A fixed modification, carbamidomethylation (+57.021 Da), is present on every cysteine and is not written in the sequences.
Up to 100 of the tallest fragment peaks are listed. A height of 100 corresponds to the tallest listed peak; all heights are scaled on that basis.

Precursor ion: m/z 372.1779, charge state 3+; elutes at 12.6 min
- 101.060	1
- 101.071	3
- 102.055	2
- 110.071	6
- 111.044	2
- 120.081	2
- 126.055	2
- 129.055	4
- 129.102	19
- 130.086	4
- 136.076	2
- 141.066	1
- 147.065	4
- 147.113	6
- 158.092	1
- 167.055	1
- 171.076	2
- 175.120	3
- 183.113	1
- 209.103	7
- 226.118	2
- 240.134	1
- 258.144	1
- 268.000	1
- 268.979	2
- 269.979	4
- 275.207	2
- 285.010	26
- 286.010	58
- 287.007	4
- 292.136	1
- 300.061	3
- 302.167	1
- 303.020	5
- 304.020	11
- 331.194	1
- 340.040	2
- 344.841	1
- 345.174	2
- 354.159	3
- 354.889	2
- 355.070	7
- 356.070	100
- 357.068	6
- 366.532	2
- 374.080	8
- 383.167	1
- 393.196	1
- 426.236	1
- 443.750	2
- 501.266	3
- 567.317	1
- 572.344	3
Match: QSNAM(ox)EYKK (confidence 0.90)
Theoretical neutral mass: 1113.5125 Da
Error: -0.5 ppm
Cleavages seen: 4 of 8
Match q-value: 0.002
Protein match: Calnexin (Canx, P35564)
Protein positions: 509-517
Precursor neutral mass: 1113.512 Da
Order not shown by the fragments: Q1-N3, A4-M5, E6-Y7
Fragment matches: a_1 (101.071), imm. E (102.055), y_1-H2O (129.102), y_1-NH3 (130.086), imm. Y (136.076), y_1 (147.113), y_2 (275.207), b_4-H2O (383.167), y_6++ (393.196), y_4 (567.317)

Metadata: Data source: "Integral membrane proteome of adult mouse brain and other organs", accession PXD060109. Species of origin: Mus musculus. Experimental condition: genotype: wild type; material: kidney; extract: integral membrane fraction (carbonate-extracted); time: adult. Enzyme: trypsin.